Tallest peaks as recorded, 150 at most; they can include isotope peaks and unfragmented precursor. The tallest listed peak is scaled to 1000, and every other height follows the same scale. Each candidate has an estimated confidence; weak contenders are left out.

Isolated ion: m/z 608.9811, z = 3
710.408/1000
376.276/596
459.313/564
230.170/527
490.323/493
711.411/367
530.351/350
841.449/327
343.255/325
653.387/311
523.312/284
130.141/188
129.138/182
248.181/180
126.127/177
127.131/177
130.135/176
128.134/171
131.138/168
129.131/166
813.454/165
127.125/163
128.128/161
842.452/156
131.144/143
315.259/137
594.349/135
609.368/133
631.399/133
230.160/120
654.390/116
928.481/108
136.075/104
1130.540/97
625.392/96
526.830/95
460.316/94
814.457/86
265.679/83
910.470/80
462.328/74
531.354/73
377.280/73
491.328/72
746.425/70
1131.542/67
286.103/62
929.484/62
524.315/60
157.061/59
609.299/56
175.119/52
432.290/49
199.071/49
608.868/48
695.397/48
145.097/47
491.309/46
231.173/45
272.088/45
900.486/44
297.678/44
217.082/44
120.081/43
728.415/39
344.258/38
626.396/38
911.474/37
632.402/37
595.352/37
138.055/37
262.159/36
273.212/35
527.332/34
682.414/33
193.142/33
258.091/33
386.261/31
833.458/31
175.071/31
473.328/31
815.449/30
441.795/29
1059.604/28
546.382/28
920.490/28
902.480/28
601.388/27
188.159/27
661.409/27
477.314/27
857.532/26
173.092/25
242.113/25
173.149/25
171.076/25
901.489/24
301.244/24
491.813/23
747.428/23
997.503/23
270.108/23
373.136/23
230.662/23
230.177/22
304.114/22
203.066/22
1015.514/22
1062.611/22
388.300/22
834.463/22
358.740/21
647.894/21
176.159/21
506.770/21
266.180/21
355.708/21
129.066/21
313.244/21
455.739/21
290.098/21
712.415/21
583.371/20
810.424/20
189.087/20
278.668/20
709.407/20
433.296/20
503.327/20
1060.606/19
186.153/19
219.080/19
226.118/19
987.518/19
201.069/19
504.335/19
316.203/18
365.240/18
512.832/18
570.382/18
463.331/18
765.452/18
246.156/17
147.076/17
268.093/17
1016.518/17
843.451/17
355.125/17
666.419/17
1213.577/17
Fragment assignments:
- 120.08: imm(F)
- 126.13: reporter
- 127.13: reporter
- 127.13: reporter
- 128.13: reporter
- 128.13: reporter
- 129.13: reporter
- 129.14: reporter
- 130.14: reporter
- 130.14: reporter
- 131.14: reporter
- 131.14: reporter
- 136.08: imm(Y)
- 145.10: internal-TA-28
- 147.08: internal-SS-28
- 157.06: internal-SS-18
- 173.09: internal-TA
- 175.07: internal-SS
- 189.09: internal-DT-28
- 199.07: internal-DT-18
- 201.07: internal-MS-18
- 203.07: internal-SD
- 217.08: internal-DT
- 219.08: internal-MS
- 230.16: y2-64^2
- 230.17: whole tag
- 230.66: y2-64^2 13C
- 231.17: whole tag 13C
- 262.16: y2^2
- 265.68: y3-64^2
- 266.18: y3-64^2 13C
- 272.09: internal-SSD-18
- 286.10: internal-SDT-18
- 290.10: internal-SSD
- 297.68: y3^2
- 304.11: internal-SDT
- 315.26: a1
- 343.26: b1
- 344.26: b1 13C
- 376.28: y1
- 377.28: y1 13C
- 459.31: y2-64
- 460.32: y2-64 13C
- 462.33: a2
- 463.33: a2 13C
- 490.32: b2
- 491.33: b2 13C
- 523.31: y2
- 524.32: y2 13C
- 530.35: y3-64
- 531.35: y3-64 13C
- 594.35: y3
- 595.35: y3 13C
- 625.39: a3
- 626.40: a3 13C
- 631.40: y4-64
- 632.40: y4-64 13C
- 653.39: b3
- 654.39: b3 13C
- 682.41: a4
- 695.40: y4
- 710.41: b4
- 711.41: b4 13C
- 712.42: b4 13C2
- 746.43: y5-64
- 747.43: y5-64 13C
- 810.42: y5
- 813.45: a5
- 814.46: a5 13C
- 833.46: y6-64
- 834.46: y6-64 13C
- 841.45: b5
- 842.45: b5 13C
- 843.45: b5 13C2
- 900.49: a6
- 901.49: a6 13C
- 910.47: b6-18
- 911.47: b6-18 13C
- 920.49: y7-64
- 928.48: b6
- 929.48: b6 13C
- 987.52: a7
- 997.50: b7-18
- 1015.51: b7
- 1016.52: b7 13C
- 1130.54: b8
- 1131.54: b8 13C
- 1213.58: b9-18
Call: (+229.16)-LFYGMSSDTAM(+15.99)K(+229.16) 99%
PTMs: a TMT 6/10/11-plex tag on the N-terminus, oxidation on M11 and a TMT 6/10/11-plex tag on K12
Precursor error: +0.6 ppm
Share of listed intensity explained: 84%
Cleavages seen: 11 of 11
From protein: GMP reductase 1 (Gmpr, Q9Z244)
Protein positions: 265-276
Species: Rattus norvegicus
Residues the ladder does not order: none

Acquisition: This one is from Rattus norvegicus. Sample conditions: material: whole brain. The protein sample was treated with trypsin for digestion. Fragmentation was carried out by HCD, with Orbitrap Fusion as the instrument.